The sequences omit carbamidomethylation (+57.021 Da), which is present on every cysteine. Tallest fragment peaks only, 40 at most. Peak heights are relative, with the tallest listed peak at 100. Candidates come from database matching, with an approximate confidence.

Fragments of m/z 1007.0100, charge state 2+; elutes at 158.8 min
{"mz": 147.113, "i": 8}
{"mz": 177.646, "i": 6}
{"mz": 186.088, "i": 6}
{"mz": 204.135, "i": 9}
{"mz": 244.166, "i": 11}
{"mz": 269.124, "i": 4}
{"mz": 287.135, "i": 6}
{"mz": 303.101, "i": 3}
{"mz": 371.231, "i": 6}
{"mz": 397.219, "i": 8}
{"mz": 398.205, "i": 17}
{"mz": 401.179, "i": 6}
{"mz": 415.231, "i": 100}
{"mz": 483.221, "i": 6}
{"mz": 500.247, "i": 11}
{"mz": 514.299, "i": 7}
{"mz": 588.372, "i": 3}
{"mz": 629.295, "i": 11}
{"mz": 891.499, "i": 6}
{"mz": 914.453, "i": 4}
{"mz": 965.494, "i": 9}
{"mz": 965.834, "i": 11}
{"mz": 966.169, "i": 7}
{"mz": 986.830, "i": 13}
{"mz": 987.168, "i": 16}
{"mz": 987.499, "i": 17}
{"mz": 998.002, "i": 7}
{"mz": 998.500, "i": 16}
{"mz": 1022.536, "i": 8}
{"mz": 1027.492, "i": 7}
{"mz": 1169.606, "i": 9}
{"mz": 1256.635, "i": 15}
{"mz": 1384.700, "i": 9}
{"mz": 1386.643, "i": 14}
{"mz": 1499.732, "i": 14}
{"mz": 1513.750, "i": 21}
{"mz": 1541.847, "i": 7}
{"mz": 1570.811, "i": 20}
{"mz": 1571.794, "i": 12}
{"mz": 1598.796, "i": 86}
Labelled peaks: 147.113: y(1)+ | 204.135: y(2)+ | 415.231: y(4)+ | 514.299: y(5)+ | 303.101: b(2)+ | 1027.492: b(8)+ | 1386.643: b(11)+ | 1499.732: b(12)+ | 1598.796: b(13)+ | 397.219: y(4)-H2O+ | 398.205: y(4)-NH3+ | 998.002: parent-H2O++ | 998.500: parent-NH3++ | 269.124: int. PNG
Top hit: (+42.01)-MEIPRQTEMVELVPNGK
ID confidence: 99%
PTMs: acetylation on the N-terminus
Error: -0.8 ppm
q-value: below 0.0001
Source protein: Sodium-coupled neutral amino acid transporter 3 (Slc38a3, Q9DCP2)
Protein positions: 1-17
Protein's organism: Mus musculus

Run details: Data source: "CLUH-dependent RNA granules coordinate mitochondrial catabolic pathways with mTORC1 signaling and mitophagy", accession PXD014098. The sample was sourced from Mus musculus. The sample: material: primary hepatocytes; genotype: liver-specific Cluh knockout. Cleavage enzyme: trypsin. The spectra come from Q Exactive, and fragmentation was by HCD.